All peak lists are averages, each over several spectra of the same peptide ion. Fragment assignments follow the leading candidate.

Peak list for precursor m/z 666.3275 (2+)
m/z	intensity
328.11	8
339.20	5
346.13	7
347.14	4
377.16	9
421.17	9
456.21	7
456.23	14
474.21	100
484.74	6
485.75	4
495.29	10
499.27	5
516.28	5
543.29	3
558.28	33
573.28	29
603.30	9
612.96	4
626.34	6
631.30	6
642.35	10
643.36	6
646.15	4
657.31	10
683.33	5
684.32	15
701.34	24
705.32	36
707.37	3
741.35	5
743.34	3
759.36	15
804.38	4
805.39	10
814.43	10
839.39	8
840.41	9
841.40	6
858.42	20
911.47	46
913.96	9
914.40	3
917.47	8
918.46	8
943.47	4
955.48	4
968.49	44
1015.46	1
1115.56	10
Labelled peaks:
377.16,y3 +N(deam)DK
474.21,y4 +P
573.28,y5 +V
701.34,y6 +Q
814.43,y7 +I
911.47,y8 +P
456.23,y8^2
968.49,y9 +G
484.74,y9^2
1115.56,y10 +F
558.28,y10^2
421.17,b4
631.30,b6 +PI
759.36,b7 +Q
858.42,b8 +V
955.48,b9 +P
456.21,y4-H2O
683.33,y6-H2O
684.32,y6-NH3
346.13,b3-H2O
741.35,b7-H2O
840.41,b8-H2O
841.40,b8-NH3
603.30,a6
657.31,precursor-H2O^2
328.11,int(PN(deam)D)
339.20,int(PIQ)
Candidates:
* DTFGPIQVPN(deam)DK (0.99)
Mods: deamidation on N10; Chemical formula: C59H90N14O21; Cleavages seen: 8 of 11; Order not fixed by the main ion series: D1-T2, N10-K12

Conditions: The sample was obtained from Zea mays. The fragmentation method was CID.